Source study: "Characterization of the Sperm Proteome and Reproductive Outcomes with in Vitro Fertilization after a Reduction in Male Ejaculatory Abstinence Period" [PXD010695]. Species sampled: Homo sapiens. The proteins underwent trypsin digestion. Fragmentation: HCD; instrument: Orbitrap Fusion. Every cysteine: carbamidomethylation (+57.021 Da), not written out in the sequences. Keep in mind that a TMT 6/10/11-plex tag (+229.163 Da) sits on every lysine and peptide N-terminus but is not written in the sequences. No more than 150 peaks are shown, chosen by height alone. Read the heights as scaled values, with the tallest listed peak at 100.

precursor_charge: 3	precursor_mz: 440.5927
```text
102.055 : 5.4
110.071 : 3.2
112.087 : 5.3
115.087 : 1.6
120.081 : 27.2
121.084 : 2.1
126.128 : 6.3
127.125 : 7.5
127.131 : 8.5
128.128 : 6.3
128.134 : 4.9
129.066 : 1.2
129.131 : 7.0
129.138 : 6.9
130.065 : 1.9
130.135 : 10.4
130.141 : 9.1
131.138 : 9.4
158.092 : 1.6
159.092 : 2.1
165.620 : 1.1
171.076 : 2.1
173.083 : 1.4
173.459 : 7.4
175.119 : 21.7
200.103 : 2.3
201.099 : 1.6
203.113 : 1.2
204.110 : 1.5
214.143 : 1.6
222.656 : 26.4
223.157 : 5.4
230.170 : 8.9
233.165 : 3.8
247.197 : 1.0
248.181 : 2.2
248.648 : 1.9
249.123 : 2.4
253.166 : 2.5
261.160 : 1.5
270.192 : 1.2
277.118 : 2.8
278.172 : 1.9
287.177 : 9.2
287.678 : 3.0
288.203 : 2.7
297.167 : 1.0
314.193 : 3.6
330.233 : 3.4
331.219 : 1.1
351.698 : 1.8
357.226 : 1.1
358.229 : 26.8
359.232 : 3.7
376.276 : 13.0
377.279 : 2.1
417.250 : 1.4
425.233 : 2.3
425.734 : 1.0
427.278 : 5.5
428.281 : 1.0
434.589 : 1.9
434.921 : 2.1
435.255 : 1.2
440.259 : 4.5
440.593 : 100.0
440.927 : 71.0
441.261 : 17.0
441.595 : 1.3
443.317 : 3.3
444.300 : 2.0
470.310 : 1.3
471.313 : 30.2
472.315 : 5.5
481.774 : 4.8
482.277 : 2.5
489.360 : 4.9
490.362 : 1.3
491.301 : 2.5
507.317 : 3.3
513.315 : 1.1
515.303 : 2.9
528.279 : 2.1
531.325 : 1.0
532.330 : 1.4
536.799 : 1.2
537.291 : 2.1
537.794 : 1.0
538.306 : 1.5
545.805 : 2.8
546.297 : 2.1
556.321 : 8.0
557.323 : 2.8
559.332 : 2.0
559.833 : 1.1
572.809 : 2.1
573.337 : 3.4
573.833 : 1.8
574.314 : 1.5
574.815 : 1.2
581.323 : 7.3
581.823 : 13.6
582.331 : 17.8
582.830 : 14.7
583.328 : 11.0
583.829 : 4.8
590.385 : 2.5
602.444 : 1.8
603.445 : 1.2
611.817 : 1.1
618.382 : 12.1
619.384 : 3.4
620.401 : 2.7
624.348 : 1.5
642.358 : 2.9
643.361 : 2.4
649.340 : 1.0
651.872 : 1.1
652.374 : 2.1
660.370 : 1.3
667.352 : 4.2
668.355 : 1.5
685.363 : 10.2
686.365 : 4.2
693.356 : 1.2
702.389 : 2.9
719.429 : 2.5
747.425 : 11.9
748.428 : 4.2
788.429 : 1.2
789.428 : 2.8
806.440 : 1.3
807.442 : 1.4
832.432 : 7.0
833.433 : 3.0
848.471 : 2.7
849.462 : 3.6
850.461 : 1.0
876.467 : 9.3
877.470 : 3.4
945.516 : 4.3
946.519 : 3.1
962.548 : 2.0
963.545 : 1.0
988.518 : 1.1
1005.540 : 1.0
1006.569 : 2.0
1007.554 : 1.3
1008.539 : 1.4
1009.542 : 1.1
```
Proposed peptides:
1. QLFEELRR (0.99)
Molecular formula: C56[13C]4H99N16[15N]O16 | Error: +0.2 ppm | Explained intensity: 74% | Observed mass: 1318.756 Da | Residues the ladder does not order: none
Ion assignments: 440.59 precursor+++, 440.93 precursor+++ isotope, 471.31 b2+, 120.08 Imm-F, 358.23 b1+, 222.66 y3++, 175.12 y1+, 441.26 precursor+++ 2nd isotope, 618.38 b3+, 747.43 b4+, 130.14 reporter, 685.36 y5-NH3+, 131.14 reporter, 876.47 b5+, 287.18 y4++, 130.14 reporter, 230.17 tag ion, 127.13 reporter, 556.32 y4-NH3+, 127.13 reporter, 832.43 y6-NH3+, 129.13 reporter, 129.14 reporter, 128.13 reporter, 126.13 reporter, 427.28 y3-NH3+, 472.32 b2+ isotope, 102.06 Imm-E, 223.16 y3++ isotope, 112.09 Imm-R-NH3, 128.13 reporter, 481.77 y7++, 945.52 y7-NH3+, 748.43 b4+ isotope, 686.37 y5-NH3+ isotope, 233.17 LF-CO internal, 359.23 b1+ isotope, 314.19 y2-NH3+, 849.46 y6+, 877.47 b5+ isotope, 330.23 a1+, 619.38 b3+ isotope, 443.32 a2+, 946.52 y7-NH3+ isotope, 833.43 y6-NH3+ isotope, 287.68 y4++ isotope, 702.39 y5+, 277.12 FE internal, 557.32 y4-NH3+ isotope, 848.47 a5+, 482.28 y7++ isotope, 719.43 a4+, 590.39 a3+, 249.12 FE-CO internal, 425.23 y6++, 434.92 precursor-NH3+++, 121.08 Imm-F isotope, 528.28 EELR internal, 962.55 y7+, 444.30 y3+, 434.59 precursor-H2O+++, 278.17 y4-H2O++, 351.70 y5++, 214.14 y3-NH3++, 158.09 y1-NH3+, 261.16 LF internal, 441.60 precursor+++ 3rd isotope, 435.26 precursor-NH3+++ isotope, 270.19 LR internal, 331.22 y2+, 850.46 y6+ isotope, 428.28 y3-NH3+ isotope, 963.55 y7+ isotope, 425.73 y6++ isotope